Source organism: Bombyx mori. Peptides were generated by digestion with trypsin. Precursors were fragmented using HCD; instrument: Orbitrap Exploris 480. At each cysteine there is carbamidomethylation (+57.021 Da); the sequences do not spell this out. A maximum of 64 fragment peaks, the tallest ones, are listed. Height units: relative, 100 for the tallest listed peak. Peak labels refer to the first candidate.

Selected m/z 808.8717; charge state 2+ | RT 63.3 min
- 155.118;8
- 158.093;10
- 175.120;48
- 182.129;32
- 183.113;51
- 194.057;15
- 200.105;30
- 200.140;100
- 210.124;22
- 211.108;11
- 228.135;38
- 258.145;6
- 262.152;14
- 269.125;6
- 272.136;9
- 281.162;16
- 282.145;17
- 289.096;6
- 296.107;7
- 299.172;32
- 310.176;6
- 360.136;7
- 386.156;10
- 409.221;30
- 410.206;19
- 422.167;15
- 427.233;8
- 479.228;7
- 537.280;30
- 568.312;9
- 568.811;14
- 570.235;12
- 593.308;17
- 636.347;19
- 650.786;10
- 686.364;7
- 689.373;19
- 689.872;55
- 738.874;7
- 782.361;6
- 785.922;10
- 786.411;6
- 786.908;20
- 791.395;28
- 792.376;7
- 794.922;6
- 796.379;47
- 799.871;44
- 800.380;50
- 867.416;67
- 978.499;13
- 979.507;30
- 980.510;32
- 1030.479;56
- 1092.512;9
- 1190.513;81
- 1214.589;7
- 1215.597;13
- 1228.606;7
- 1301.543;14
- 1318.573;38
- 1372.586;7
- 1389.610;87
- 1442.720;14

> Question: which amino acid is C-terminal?
Arginine, symbol R.

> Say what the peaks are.
  158.093 y1-17
  175.120 y1
  200.105 int. AQ
  200.140 a2
  210.124 b2-18
  211.108 b2-17
  228.135 b2
  262.152 y2
  281.162 b3-18
  282.145 b3-17
  289.096 int. QC
  299.172 b3
  360.136 int. AQC
  409.221 y3
  410.206 b4-17
  427.233 b4
  537.280 y4
  570.235 b5-17
  636.347 y5
  650.786 y10-18^2
  796.379 y6
  799.871 parent-18^2
  867.416 y7
  1030.479 y8
  1190.513 y9
  1301.543 y10-17
  1318.573 y10
  1372.586 y11-17
  1389.610 y11

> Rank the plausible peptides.
QVAQCYACVQFSR (prob. 99%)

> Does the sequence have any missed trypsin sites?
Missed cleavages: none.

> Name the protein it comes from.
Eukaryotic translation initiation factor 3 subunit A (A0A8R2APM8), residues 442 to 454.

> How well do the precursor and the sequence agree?
The m/z calculates to 808.8690, so the error is +3.3 ppm.

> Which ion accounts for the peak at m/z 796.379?
For m/z 796.379, the assignment is y6: the last 6 residues (CVQFSR), charge 1+.